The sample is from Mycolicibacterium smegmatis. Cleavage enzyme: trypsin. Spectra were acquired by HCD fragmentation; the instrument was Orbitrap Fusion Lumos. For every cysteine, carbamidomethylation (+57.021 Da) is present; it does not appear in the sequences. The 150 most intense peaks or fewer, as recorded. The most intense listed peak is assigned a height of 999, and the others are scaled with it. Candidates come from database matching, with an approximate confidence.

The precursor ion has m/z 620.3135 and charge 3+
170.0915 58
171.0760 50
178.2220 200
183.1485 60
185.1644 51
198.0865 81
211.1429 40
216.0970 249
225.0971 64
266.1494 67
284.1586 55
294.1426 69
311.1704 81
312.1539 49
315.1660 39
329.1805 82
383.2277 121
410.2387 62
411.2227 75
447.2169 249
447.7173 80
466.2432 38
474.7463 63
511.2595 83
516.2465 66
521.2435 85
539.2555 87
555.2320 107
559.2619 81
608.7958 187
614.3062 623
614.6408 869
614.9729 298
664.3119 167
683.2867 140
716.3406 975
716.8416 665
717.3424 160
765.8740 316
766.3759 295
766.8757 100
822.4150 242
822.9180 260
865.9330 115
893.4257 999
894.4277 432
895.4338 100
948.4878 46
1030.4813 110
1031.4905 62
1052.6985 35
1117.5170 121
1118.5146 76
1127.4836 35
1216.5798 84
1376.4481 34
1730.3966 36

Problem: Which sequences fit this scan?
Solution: QSLVSQVSHPLQGCYR [0.99]

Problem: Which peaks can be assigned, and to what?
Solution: 183.1485: internal PL-CO | 198.0865: b2-H2O | 211.1429: internal PL | 216.0970: b2 | 225.0971: internal SH | 311.1704: b3-H2O | 312.1539: b3-NH3 | 315.1660: internal VSQ | 329.1805: b3 | 410.2387: b4-H2O | 411.2227: b4-NH3 | 447.2169: y7²⁺ | 447.7173: y7²⁺ M+1 | 474.7463: b9-H2O²⁺ | 555.2320: y4 | 559.2619: y9²⁺ | 608.7958: y10²⁺ | 614.3062: p-H2O³⁺ | 614.6408: p-H2O³⁺ M+1 | 614.9729: p-H2O³⁺ M+2 | 664.3119: y11-NH3²⁺ | 683.2867: y5 | 716.3406: y12²⁺ | 716.8416: y12²⁺ M+1 | 717.3424: y12²⁺ M+2 | 765.8740: y13²⁺ | 766.3759: y13²⁺ M+1 | 766.8757: y13²⁺ M+2 | 822.4150: y14²⁺ | 822.9180: y14²⁺ M+1 | 865.9330: y15²⁺ | 893.4257: y7 | 894.4277: y7 M+1 | 895.4338: y7 M+2 | 948.4878: b9-H2O | 1030.4813: y8 | 1031.4905: y8 M+1 | 1117.5170: y9 | 1118.5146: y9 M+1 | 1216.5798: y10

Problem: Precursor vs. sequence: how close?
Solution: Calculated m/z 620.3125 implies an error of +1.7 ppm.

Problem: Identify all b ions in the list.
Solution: b2 and b3.